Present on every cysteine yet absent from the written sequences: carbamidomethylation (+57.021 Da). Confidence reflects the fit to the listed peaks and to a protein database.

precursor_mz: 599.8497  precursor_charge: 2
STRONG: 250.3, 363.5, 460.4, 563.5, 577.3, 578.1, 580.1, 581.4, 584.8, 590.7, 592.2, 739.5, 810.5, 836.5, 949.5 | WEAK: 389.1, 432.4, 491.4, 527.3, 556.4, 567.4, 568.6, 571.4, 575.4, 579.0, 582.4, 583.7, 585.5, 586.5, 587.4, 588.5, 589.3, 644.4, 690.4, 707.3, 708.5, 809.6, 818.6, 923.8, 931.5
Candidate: AGFLAFTQLPK(+6.02) (confidence 99%)
Mods: a heavy SILAC label on K11 | Elemental formula: C52[13C]6H89N13O14 | Theoretical neutral mass: 1197.6853 Da | Precursor mass error: -0.4 ppm | Cleavages seen: 6 of 10 | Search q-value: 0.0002 | Source protein: DnaJ heat shock protein family (Hsp40) member C13 (Dnajc13, D4AFX7) | Residues: 440-450 | Protein's organism: Mus musculus | Precursor neutral mass: 1197.685 Da | Residues whose order the peaks leave open: A1-F3, F6-T7, P10-K11
Peak identities: 250.3 -> y2 | 363.5 -> y3 | 389.1 -> b4 | 432.4 -> a5 | 460.4 -> b5 | 491.4 -> y4 | 575.4 -> y5-NH3 | 590.7 -> prec-H2O++ | 690.4 -> b7-H2O | 739.5 -> y6 | 810.5 -> y7 | 818.6 -> b8-H2O | 836.5 -> b8 | 923.8 -> y8 | 931.5 -> b9-H2O | 949.5 -> b9

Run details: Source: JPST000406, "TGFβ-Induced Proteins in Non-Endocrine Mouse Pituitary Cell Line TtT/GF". Derived from Mus musculus. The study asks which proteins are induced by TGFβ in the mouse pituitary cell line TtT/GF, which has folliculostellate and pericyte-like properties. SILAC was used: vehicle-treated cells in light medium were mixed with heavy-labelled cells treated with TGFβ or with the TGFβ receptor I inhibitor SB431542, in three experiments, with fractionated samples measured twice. The sample: strain: TtT/GF; material: cultured cells; silac mix: vehicle (light) and SB431542 TGFβ receptor I inhibitor (heavy); fraction: fraction 13. Protease for the digest: trypsin. Instrument = LTQ Orbitrap. Fragment tolerance: 0.5 m/z.